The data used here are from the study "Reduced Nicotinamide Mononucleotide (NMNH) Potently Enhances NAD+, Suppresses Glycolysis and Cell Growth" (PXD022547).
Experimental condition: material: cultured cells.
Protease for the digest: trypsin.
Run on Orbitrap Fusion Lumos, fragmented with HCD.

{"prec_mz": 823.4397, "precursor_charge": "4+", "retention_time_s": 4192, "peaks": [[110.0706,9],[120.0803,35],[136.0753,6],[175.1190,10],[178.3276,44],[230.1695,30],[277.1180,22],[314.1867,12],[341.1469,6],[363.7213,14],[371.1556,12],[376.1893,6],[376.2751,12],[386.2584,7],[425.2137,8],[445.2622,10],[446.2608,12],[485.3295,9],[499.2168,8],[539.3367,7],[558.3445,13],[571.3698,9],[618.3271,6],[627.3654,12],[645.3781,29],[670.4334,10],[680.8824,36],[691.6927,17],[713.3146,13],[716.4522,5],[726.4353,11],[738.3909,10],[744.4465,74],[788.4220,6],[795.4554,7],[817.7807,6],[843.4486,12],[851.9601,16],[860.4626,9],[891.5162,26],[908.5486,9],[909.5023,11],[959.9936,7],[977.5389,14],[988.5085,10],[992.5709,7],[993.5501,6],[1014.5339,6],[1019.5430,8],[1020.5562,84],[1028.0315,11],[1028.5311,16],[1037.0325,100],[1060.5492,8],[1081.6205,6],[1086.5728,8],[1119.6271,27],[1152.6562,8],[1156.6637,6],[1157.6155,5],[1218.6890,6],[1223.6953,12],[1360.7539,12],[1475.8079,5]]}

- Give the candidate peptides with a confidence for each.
  [TMT6plex]-SQLSVFEVVPGTDQVDHAAAVK[TMT6plex]EYSR
Match probability: 99%

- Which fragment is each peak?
    175.1190 y1 +R
  425.2137 y3 +YS
  1081.6205 y7
  1152.6562 y8 +A
  1223.6953 y9 +A
  1360.7539 y10 +H
  680.8824 y10^2
  738.3909 y11^2 +D
  851.9601 y13^2 +QV
  959.9936 y15^2 +TD
  988.5085 y16^2 +G
  1037.0325 y17^2 +P
  691.6927 y17^3
  1086.5728 y18^2 +V
  445.2622 b2 +[TMT6plex]-SQ
  558.3445 b3 +L
  645.3781 b4 +S
  744.4465 b5 +V
  891.5162 b6 +F
  1020.5562 b7 +E
  1119.6271 b8 +V
  1218.6890 b9 +V
  992.5709 y6-H2O
  993.5501 y6-NH3
  843.4486 y13-NH3^2
  1028.0315 y17-H2O^2
  1028.5311 y17-NH3^2
  627.3654 b4-H2O
  726.4353 b5-H2O
  716.4522 a5
  277.1180 FE internal
  371.1556 PGTD internal
  376.1893 VFE internal
  499.2168 PGTDQ internal
  110.0706 immonium H
  120.0803 immonium F
  136.0753 immonium Y
  230.1695 whole tag

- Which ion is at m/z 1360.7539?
  m/z: 1360.7539 | Ion: y10 | Description: the last 10 residues (HAAAVKEYSR), charge 1+